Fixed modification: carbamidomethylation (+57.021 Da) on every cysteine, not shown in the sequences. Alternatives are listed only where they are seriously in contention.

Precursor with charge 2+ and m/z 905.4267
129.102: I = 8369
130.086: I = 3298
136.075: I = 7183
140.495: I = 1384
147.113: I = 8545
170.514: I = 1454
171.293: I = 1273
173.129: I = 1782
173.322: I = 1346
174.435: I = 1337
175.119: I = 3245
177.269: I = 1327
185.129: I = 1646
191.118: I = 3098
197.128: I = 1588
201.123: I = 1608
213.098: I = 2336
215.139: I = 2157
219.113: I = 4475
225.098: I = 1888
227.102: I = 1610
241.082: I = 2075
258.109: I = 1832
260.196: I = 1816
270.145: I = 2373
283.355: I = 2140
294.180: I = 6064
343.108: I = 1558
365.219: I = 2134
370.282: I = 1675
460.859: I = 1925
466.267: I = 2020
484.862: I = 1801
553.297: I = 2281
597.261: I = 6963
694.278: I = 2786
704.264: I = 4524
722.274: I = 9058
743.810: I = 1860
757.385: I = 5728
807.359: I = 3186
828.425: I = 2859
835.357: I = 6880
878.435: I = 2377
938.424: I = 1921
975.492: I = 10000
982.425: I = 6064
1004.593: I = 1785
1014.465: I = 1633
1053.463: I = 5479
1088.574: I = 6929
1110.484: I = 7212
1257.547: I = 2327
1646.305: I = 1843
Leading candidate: [Gln->pyro-Glu]-QEEQSHLFAGFSTAFK [99%]
Modified residues: cyclisation to pyroglutamate on the N-terminus
Formula: C83H116N20O26
Monoisotopic mass: 1808.8370 Da
Error: +1.0 ppm
Matched intensity: 65%
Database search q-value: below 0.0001
Explained peaks: y1-H2O 129.102, y1-NH3 130.086, y1 147.113, internal FA-CO 191.118, internal FA 219.113, internal SH 225.098, b2 241.082, internal EQ 258.109, y2 294.180, y3 365.219, y4 466.267, y5 553.297, a6 694.278, b6-H2O 704.264, b6 722.274, y7 757.385, a7 807.359, y8 828.425, b7 835.357, y9 975.492, b8 982.425, b9 1053.463, y10 1088.574, b10 1110.484, b11 1257.547

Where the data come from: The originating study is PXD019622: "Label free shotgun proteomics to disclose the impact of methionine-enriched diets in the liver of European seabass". The biological source of the sample is Dicentrarchus labrax. Experimental condition: material: liver; time: 85 days of feeding. The digest was prepared with trypsin. These spectra were measured on Q Exactive.